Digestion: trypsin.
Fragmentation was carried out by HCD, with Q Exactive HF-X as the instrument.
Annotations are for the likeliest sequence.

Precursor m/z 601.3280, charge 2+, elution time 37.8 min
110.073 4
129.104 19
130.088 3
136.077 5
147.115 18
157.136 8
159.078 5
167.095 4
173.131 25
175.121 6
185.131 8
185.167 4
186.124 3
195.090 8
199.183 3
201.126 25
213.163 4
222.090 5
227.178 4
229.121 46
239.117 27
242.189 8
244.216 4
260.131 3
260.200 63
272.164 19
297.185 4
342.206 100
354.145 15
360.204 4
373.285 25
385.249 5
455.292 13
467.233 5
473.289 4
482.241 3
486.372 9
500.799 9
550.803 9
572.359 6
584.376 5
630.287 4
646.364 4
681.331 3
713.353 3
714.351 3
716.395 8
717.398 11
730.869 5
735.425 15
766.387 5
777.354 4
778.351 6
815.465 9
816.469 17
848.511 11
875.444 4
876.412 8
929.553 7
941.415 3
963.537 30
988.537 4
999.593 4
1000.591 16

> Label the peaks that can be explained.
175.121: y1 +R, 360.204: y4 +GGA, 473.289: y5 +I, 572.359: y6 +V, 735.425: y7 +Y, 848.511: y8 +I, 963.537: y9 +D, 550.803: y10++ +H, 239.117: b2 +TH, 354.145: b3 +D, 467.233: b4 +I, 110.073: imm(H), 136.077: imm(Y)

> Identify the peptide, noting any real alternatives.
THDIYVIGGAR, near certain
Likely interfering peptide: TVAIVANMKPR, 2+, precursor 600.36. Ions: 201.126: b2, 272.164: b3, 385.249: b4, 716.395: y6, 815.465: y7, 999.593: y9